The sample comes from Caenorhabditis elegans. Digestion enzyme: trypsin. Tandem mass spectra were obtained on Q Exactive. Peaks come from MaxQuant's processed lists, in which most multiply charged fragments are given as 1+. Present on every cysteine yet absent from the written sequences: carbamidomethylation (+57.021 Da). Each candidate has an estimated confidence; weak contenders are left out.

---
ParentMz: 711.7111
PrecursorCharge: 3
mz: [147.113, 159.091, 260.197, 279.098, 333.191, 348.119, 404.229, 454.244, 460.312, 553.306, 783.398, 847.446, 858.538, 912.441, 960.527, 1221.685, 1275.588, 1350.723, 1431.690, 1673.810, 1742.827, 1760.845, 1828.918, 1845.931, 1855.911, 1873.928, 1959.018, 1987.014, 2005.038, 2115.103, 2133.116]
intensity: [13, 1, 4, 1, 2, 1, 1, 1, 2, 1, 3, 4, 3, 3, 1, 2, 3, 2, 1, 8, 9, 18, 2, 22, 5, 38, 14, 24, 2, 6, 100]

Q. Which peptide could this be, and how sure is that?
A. RAPEVTEEFTDRLESLIK
Est. probability: 99%

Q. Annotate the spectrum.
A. y1 at 147.113 | y2 at 260.197 | b4 at 454.244 | y4 at 460.312 | b5 at 553.306 | b7 at 783.398 | y7 at 858.538 | b8 at 912.441 | y10 at 1221.685 | b11 at 1275.588 | y11 at 1350.723 | b12 at 1431.690 | b14 at 1673.810 | b15-18 at 1742.827 | b15 at 1760.845 | a16 at 1845.931 | b16-18 at 1855.911 | b16 at 1873.928 | y17-18 at 1959.018 | b17 at 1987.014 | precursor at 2133.116

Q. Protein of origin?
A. U3 small nucleolar ribonucleoprotein protein MPP10 (CELE_Y75B8A.7, Q9XW58), residues 389 to 406.

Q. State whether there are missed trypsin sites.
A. The sequence shows 2: after R1 and R12.

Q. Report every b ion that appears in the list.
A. b4, b5, b7, b8, b11, b12, b14, b15, b16 and b17.

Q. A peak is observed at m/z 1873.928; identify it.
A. Assignment for m/z 1873.928: b16, i.e. the first 16 residues (RAPEVTEEFTDRLESL), charge 1+.